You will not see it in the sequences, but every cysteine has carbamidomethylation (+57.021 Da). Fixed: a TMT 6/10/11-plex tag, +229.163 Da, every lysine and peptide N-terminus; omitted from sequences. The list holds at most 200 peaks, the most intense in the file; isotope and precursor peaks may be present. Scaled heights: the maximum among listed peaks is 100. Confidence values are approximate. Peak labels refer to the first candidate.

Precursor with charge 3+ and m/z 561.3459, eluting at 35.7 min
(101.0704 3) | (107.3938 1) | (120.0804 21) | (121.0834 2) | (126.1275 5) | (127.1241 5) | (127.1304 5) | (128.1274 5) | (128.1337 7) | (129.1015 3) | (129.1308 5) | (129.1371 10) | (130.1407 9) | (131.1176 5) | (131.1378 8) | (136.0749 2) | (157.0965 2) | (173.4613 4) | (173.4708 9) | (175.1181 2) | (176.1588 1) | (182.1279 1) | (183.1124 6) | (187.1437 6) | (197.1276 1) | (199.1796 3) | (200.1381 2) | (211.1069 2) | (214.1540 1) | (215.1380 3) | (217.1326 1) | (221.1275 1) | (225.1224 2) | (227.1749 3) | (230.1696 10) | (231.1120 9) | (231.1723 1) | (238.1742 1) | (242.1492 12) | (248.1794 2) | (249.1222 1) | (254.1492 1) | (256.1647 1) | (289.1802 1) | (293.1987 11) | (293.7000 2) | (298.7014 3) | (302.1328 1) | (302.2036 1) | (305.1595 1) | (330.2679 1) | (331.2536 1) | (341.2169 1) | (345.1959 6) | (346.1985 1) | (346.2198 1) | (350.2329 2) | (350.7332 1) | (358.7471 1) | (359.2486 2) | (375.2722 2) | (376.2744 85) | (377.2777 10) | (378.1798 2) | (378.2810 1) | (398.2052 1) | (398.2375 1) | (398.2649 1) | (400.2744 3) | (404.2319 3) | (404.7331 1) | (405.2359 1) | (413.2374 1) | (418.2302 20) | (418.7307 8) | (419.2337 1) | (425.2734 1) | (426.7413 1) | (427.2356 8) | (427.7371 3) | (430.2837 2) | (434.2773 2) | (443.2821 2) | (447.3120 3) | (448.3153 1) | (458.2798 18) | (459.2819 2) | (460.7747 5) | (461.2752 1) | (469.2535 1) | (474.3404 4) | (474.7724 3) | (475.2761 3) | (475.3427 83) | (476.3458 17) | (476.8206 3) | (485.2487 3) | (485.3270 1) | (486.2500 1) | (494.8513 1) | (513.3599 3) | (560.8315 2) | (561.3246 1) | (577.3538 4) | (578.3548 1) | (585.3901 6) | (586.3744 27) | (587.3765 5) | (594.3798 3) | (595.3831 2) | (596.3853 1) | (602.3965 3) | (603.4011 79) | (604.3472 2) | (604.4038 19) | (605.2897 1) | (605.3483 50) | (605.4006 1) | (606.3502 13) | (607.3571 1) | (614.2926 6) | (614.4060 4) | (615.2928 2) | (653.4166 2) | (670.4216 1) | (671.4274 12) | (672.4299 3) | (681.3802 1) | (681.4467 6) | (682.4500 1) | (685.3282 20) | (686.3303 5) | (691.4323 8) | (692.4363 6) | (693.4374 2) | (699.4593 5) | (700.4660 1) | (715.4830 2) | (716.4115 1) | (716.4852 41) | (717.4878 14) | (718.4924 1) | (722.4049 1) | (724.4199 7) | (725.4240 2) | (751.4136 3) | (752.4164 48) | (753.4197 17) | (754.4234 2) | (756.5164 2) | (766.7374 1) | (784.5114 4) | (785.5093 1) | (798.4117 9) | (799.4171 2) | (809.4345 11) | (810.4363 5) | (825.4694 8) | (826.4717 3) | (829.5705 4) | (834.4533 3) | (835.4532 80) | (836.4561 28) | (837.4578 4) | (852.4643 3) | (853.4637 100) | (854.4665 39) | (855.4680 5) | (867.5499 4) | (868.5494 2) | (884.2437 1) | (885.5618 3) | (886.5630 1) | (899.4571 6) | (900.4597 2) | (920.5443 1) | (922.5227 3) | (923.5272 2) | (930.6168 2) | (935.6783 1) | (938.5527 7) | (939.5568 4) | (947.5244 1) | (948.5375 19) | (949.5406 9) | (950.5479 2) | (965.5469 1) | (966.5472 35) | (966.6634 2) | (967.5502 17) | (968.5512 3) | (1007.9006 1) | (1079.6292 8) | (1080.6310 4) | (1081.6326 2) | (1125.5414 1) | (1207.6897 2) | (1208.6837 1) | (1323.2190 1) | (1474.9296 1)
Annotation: 101.0704 -> Q immonium; 120.0804 -> F immonium; 121.0834 -> F immonium isotope; 126.1275 -> reporter ion; 127.1241 -> reporter ion; 127.1304 -> reporter ion; 128.1274 -> reporter ion; 128.1337 -> reporter ion; 129.1308 -> reporter ion; 129.1371 -> reporter ion; 130.1407 -> reporter ion; 131.1378 -> reporter ion; 187.1437 -> internal-TI-CO; 197.1276 -> internal-TI-H2O; 199.1796 -> internal-IL-CO; 214.1540 -> internal-LQ-CO; 215.1380 -> internal-TI; 221.1275 -> internal-FT-CO; 227.1749 -> internal-IL; 230.1696 -> whole tag; 231.1120 -> internal-FT-H2O; 231.1723 -> whole tag isotope; 238.1742 -> y2++; 242.1492 -> internal-LQ; 249.1222 -> internal-FT; 302.2036 -> y3++; 341.2169 -> internal-LQV; 345.1959 -> b1; 346.1985 -> b1 isotope; 350.2329 -> y4-NH3++; 350.7332 -> y4-NH3++ isotope; 358.7471 -> y4++; 359.2486 -> y1-NH3; 376.2744 -> y1; 377.2777 -> y1 isotope; 378.2810 -> y1 2nd isotope; 430.2837 -> a2; 458.2798 -> b2; 459.2819 -> b2 isotope; 475.3427 -> y2; 476.3458 -> y2 isotope; 577.3538 -> a3; 578.3548 -> a3 isotope; 585.3901 -> y3-H2O; 586.3744 -> y3-NH3; 587.3765 -> y3-NH3 isotope; 603.4011 -> y3; 604.4038 -> y3 isotope; 605.3483 -> b3; 606.3502 -> b3 isotope; 607.3571 -> b3 2nd isotope; 699.4593 -> y4-NH3; 700.4660 -> y4-NH3 isotope; 716.4852 -> y4; 717.4878 -> y4 isotope; 718.4924 -> y4 2nd isotope; 724.4199 -> a4; 725.4240 -> a4 isotope; 752.4164 -> b4; 753.4197 -> b4 isotope; 754.4234 -> b4 2nd isotope; 825.4694 -> a5; 826.4717 -> a5 isotope; 829.5705 -> y5; 835.4532 -> b5-H2O; 836.4561 -> b5-H2O isotope; 837.4578 -> b5-H2O 2nd isotope; 853.4637 -> b5; 854.4665 -> b5 isotope; 855.4680 -> b5 2nd isotope; 930.6168 -> y6; 938.5527 -> a6; 939.5568 -> a6 isotope; 948.5375 -> b6-H2O; 949.5406 -> b6-H2O isotope; 950.5479 -> b6-H2O 2nd isotope; 966.5472 -> b6; 967.5502 -> b6 isotope; 968.5512 -> b6 2nd isotope; 1079.6292 -> b7; 1080.6310 -> b7 isotope; 1081.6326 -> b7 2nd isotope; 1207.6897 -> b8; 1208.6837 -> b8 isotope
Candidates, best first:
- DLFFTILQVK (prob. 99%)
Modified residues: only the fixed ones; Intensity explained: 76%; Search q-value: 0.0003; Protein: Myb-like domain-containing protein (CTHT_0006120, G0RYB7); Order not shown by the fragments: none
Looks chimeric with: VALTGLTIAEYFR [z=3] - 175.1181 -> y1; 400.2744 -> b2; 485.2487 -> y3; 513.3599 -> b3; 614.2926 -> y4; 614.4060 -> b4; 671.4274 -> b5; 685.3282 -> y5; 784.5114 -> b6; 798.4117 -> y6; 885.5618 -> b7; 899.4571 -> y7

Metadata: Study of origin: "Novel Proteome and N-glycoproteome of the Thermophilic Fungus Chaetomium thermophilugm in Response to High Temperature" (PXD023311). The sample material stems from Thermochaetoides thermophila. Recorded for this sample: strain: CGMCC 3.17990; material: mycelium; medium: CCM medium; time: 3 days growth; temperature: 30, 50 and 55 °C mixed in one TMT set; fraction: 12. Proteolytic enzyme: trypsin. The spectra come from Q Exactive Plus, and fragmentation was by HCD.